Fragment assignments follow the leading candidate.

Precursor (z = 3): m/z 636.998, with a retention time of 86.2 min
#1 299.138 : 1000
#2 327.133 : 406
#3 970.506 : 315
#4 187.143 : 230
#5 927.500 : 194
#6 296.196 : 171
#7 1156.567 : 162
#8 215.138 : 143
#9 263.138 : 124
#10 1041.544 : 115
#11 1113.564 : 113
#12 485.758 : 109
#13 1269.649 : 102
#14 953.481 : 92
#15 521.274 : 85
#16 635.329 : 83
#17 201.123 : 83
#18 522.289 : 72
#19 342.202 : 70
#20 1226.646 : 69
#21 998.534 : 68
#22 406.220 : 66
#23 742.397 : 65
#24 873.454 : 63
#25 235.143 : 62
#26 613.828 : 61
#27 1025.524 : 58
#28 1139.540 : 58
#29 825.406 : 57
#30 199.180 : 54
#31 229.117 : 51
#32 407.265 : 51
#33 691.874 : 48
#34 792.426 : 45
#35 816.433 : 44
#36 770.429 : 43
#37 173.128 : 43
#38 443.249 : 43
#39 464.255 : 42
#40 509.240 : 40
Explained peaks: 299.138 [a2], 327.133 [b2], 970.506 [y8], 187.143 [int(TI-28)], 1156.567 [y10], 215.138 [int(TI)], 263.138 [int(YV)], 1041.544 [y9], 485.758 [y8^2+], 1269.649 [y11], 953.481 [y8-17], 521.274 [y9^2+], 635.329 [y11^2+], 201.123 [int(VT)], 522.289 [y4], 342.202 [int(IID)], 742.397 [y13^2+], 873.454 [y7], 235.143 [int(YV-28)], 1139.540 [y10-17], 825.406 [b14^2+], 229.117 [int(ID)], 407.265 [y3], 691.874 [y12^2+], 816.433 [y6], 173.128 [int(VT-28)], 443.249 [int(TIID)], 509.240 [b4-18]
Putative IDs:
#1 YYVTIIDAPGHR(cit)DFIK (prob. 90%)
Formula: C90H133N21O25 | Matched intensity: 80% | Bonds covered: 12 of 15 | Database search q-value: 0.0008 | Observed mass: 1907.972 Da

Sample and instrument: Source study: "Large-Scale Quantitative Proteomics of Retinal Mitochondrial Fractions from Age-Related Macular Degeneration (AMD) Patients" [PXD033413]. Sample origin: Homo sapiens. Conditions of this sample: material: retinal pigment epithelium, organelle-enriched fraction; clinical group: no AMD (Minnesota Grading System stage 1). The digesting enzyme was trypsin. Data were collected on Orbitrap Fusion Lumos.